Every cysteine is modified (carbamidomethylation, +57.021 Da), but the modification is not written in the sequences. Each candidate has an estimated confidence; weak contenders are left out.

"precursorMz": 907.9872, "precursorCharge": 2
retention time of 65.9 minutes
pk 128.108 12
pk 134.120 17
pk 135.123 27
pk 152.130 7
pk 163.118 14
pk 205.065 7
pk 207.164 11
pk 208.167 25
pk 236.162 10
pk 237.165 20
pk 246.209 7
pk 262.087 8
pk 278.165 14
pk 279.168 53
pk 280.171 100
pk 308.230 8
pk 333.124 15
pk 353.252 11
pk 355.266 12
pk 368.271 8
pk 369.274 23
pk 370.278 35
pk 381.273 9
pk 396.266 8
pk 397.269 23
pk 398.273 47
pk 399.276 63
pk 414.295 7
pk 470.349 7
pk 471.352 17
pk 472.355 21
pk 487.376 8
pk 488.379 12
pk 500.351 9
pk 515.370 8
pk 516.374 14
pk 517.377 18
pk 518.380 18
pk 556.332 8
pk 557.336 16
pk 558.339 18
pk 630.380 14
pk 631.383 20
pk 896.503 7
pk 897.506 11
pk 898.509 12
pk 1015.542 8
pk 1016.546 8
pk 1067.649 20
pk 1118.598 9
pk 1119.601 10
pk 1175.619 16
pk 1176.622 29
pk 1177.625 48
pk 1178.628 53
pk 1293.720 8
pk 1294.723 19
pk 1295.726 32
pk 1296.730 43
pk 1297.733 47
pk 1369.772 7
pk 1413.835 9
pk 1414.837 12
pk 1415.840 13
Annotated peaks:
205.065 → b(2)+
262.087 → b(3)+
333.124 → b(4)+
472.355 → y(4)+
1067.649 → y(11)+
1369.772 → y(14)+
Top hit: M[Oxidation]GGALSNTPAADLGAIVIK
Confidence in the match: 90%
Mods: oxidation on M1 | Molecular formula: C78H135N21O26S | Theoretical neutral mass: 1813.9608 Da | Intensity explained: 6% | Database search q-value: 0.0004 | Precursor neutral mass: 1813.960 Da | Order taken from the database: M1-G2, S6-T8, P9-A15, I16-K19

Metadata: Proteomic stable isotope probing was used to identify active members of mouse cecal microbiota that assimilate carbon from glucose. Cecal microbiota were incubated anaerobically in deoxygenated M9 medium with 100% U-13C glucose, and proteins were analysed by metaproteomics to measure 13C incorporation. The sample: organism: mouse cecal microbiota; treatment: 100% U-13C glucose labelling; medium: deoxygenated M9 medium with 0.3 g/L sodium thioglycolate; setting: anaerobic incubation. Proteins were cut into peptides with trypsin. Acquisition details: instrument Orbitrap Fusion Lumos, fragmentation HCD.